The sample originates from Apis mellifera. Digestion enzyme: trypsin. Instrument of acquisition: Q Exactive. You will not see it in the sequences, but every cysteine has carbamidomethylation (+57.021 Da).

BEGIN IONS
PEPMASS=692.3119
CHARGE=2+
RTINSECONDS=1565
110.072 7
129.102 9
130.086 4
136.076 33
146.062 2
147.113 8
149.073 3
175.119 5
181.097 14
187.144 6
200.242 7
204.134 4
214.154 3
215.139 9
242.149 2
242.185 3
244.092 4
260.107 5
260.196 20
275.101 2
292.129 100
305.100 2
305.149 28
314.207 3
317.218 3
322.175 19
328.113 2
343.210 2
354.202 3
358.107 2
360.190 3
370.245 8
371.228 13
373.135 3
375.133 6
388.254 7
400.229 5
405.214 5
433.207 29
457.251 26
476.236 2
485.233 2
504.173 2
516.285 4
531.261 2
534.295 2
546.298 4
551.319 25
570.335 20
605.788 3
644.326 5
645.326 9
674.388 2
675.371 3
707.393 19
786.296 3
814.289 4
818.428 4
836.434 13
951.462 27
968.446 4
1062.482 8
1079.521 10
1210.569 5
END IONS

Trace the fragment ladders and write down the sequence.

The precursor ion at m/z 692.3119 carries charge 2+, so its neutral mass is 1382.609 Da.

y ions read from the C-terminal end; the starting point is water plus a proton (19.018):
y1 175.119: +156.101 = R
y3 343.210: +168.091 = a gap that could be A + P
y4 400.229: +57.019 = G
y5 457.251: +57.022 = G
y6 570.335: +113.084 = L/I
y7 707.393: +137.058 = H
y8 836.434: +129.041 = E
y9 951.462: +115.028 = D
y10 1079.521: +128.059 = Q
y11 1210.569: +131.048 = M
What is left from the last y ion to MH+: 173.05 = M with the terminal +42.01

b ions in order from the N-terminus, measured from a proton (1.007):
b 305.100: +304.093 = unidentified residues
b 814.289: +509.189 = unidentified residues

That gives (ac)-MMQDEHLGG<168.091>R; these steps do not settle the rest. L stands for leucine or isoleucine, which have the same mass.

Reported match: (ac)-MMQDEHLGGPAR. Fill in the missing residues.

168.091: PA, 168.090 by calculation
Peptide mass: 1382.607 Da (calculated).

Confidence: 99%
Labelled peaks:
y9: 951.46
y5: 457.25
y6: 570.34
y7: 707.39
y8: 836.43
y10: 1079.52
y10-NH3: 1062.48
immonium H: 110.07
int(MQD): 375.13
y1: 175.12
y4: 400.23
y11: 1210.57
y8-H2O: 818.43
b6: 814.29
y7++: 354.20
a6: 786.30
y11++: 605.79
int(QDE): 373.14
y10-H2O++: 531.26
y3: 343.21
b2: 305.10
int(MQDE): 504.17
y9++: 476.24
a1: 146.06